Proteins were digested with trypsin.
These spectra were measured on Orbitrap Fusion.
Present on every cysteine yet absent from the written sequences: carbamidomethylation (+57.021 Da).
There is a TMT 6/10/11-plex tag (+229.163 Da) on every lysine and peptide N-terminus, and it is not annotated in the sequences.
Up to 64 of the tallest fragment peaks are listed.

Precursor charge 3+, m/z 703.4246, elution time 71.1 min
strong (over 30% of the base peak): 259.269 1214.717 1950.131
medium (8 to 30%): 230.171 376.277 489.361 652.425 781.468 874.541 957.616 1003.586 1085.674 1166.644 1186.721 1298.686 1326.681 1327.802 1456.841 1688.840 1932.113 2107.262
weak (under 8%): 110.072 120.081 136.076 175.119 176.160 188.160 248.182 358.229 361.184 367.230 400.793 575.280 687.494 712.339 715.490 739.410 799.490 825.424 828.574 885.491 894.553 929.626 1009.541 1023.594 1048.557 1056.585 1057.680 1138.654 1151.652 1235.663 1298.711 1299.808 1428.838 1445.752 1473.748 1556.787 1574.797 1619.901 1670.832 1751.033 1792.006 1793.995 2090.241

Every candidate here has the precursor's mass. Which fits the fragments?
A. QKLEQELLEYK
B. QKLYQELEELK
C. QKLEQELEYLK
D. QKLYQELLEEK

Option C.

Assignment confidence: 99%
Fragment annotation: b6 at 1214.717, whole tag at 230.171, b8 at 1456.841, y1 at 376.277, a6 at 1186.721, b4 at 957.616, b5 at 1085.674, b7 at 1327.802, y3 at 652.425, y2 at 489.361, y4 at 781.468, b9 at 1619.901, a5 at 1057.680, y5 at 894.553, Imm-Y at 136.076, b2 at 715.490, a4 at 929.626, b3 at 828.574, a7 at 1299.808, y6 at 1023.594, y7 at 1151.652, y10 at 1751.033, a2 at 687.494, b1 at 358.229